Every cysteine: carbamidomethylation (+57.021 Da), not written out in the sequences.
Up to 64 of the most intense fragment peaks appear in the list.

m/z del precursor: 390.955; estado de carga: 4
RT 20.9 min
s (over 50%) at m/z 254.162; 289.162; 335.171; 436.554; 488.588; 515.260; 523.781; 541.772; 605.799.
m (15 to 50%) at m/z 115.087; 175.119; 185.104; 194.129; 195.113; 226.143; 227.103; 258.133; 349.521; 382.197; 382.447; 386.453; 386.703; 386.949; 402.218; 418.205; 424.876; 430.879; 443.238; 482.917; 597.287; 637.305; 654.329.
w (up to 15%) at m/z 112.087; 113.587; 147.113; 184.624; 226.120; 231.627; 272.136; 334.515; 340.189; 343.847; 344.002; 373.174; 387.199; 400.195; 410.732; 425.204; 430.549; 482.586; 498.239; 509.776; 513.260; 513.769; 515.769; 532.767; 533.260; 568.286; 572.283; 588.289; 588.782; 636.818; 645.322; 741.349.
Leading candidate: PRPQGQRPEPENR, 0.99
Matched intensity: 64%; Bonds covered: 10 of 12; From protein: E3 ubiquitin-protein ligase RNF185 (RNF185, Q96GF1); Location: 108-120; Species: Homo sapiens; Observed mass: 1559.791 Da; Stretches of unproven order: Q6-R7, P8-E9
Assignments: {"112.087": "imm(R-NH3)", "175.119": "y1+", "226.120": "int PQ", "227.103": "int PE", "231.627": "b4-NH3++", "254.162": "b2+", "258.133": "y4++", "272.136": "y2-NH3+", "289.162": "y2+", "349.521": "b9+++", "386.453": "precursor-H2O++++", "386.703": "precursor-NH3++++", "400.195": "y3-H2O+", "402.218": "b7-NH3++", "410.732": "b7++", "418.205": "y3+", "436.554": "y11+++", "488.588": "y12+++", "513.260": "y8++", "515.260": "y4+", "523.781": "b9++", "532.767": "y9-H2O++", "533.260": "y9-NH3++", "541.772": "y9++", "597.287": "y10-NH3++", "605.799": "y10++", "645.322": "y11-H2O++", "654.329": "y11++", "741.349": "y6+"}

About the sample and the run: Sample origin: Homo sapiens. Ions fragmented via HCD.